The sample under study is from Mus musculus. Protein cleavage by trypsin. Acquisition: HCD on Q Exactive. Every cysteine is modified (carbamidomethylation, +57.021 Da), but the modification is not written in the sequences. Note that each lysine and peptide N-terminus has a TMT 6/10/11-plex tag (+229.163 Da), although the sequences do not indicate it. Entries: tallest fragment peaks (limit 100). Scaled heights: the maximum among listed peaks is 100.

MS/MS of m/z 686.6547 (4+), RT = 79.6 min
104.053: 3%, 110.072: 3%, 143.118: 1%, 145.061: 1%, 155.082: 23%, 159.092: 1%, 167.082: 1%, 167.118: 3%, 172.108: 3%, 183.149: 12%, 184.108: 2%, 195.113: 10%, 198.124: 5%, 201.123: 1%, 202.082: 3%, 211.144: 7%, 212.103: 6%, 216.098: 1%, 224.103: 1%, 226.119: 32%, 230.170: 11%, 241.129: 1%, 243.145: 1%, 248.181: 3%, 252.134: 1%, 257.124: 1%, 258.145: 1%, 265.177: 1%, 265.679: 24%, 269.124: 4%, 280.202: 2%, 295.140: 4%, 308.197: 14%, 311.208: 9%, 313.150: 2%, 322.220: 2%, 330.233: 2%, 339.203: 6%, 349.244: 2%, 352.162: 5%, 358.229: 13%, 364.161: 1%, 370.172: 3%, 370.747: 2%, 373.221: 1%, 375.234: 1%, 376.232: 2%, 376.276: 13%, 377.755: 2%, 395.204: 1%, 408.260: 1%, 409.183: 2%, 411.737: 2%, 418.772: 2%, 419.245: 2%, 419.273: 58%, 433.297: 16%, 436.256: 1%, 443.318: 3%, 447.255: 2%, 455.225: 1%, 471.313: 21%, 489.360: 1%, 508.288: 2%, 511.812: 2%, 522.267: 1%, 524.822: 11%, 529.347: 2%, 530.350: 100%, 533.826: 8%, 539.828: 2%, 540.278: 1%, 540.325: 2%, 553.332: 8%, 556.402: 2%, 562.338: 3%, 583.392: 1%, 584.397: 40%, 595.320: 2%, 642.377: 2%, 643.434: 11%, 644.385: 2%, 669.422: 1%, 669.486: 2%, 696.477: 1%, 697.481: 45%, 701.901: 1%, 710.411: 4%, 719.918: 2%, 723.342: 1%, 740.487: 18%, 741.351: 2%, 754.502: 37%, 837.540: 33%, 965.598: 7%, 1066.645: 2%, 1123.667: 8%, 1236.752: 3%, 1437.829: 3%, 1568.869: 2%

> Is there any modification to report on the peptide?
None to report.

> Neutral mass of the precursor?
First m/z − 1.00728, then × 4: 2742.590 Da.

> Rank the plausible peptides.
{"QILLGPNTGLSGGMPGALPPLPGK": 0.99}

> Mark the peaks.
530.350 y3, 419.273 y6++, 697.481 b4, 584.397 b3, 754.502 b5, 837.540 y6, 226.119 internal PGA, 265.679 y3++, 155.082 internal GP, 471.313 b2, 740.487 y5, 433.297 y2, 308.197 internal LPP, 376.276 y1, 358.229 b1, 183.149 internal LP-CO, 643.434 y4, 230.170 tag ion, 195.113 internal PP, 1123.667 b9, 211.144 internal LP, 965.598 b7, 339.203 internal PGAL, 212.103 internal PN, 295.140 internal PNT-H2O, 269.124 internal GPN, 167.118 internal PP-CO, 443.318 a2, 370.172 internal GPNT, 202.082 internal SGG, 104.053 imm(M), 1437.829 b13, 1236.752 b10, 370.747 y5++, 1568.869 b14, 556.402 a3, 1066.645 b8, 313.150 internal PNT, 669.486 a4, 330.233 a1, 322.220 y4++, 184.108 internal PN-CO, 436.256 internal PGALP, 216.098 internal NT, 201.123 internal LS, 258.145 internal GLS, 145.061 internal SG